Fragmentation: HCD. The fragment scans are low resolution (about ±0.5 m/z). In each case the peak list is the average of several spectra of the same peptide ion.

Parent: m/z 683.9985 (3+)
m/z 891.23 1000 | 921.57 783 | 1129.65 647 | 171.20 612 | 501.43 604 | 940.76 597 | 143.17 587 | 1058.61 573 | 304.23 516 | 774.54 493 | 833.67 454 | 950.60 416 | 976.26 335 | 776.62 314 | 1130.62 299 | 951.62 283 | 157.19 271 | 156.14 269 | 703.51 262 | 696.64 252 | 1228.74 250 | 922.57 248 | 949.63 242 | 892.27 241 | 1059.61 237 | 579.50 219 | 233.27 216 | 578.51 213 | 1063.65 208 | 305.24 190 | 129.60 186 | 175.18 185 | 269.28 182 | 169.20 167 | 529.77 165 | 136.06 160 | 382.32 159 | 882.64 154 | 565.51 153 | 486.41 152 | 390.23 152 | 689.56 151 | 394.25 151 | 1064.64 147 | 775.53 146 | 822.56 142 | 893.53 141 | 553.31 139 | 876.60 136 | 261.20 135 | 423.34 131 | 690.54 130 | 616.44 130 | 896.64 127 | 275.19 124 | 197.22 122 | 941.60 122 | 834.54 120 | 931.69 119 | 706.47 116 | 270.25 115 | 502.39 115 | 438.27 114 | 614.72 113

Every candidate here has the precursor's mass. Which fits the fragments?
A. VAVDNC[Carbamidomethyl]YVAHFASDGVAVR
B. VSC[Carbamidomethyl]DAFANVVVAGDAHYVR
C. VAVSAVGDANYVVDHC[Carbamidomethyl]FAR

VAVDNC[Carbamidomethyl]YVAHFASDGVAVR, option A.

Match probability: 99%
Annotated peaks:
- immonium Y, 136.06
- a2, 143.17
- y1-H2O, 157.19
- b2, 171.20
- y1, 175.18
- y5, 501.43
- y5 13C, 502.39
- y10^2, 529.77
- y11^2 or b10^2, 565.51
- y6, 616.44
- y13^2, 696.64
- y7, 703.51
- y8, 774.54
- y14^2, 776.62
- b7, 822.56
- y15^2, 833.67
- y16^2, 891.23
- a8, 893.53
- y9, 921.57
- y9 13C, 922.57
- y17-H2O^2, 931.69
- y17^2, 940.76
- y18^2, 976.26
- y10, 1058.61
- y10 13C, 1059.61
- y11 or b10, 1129.65
- y12, 1228.74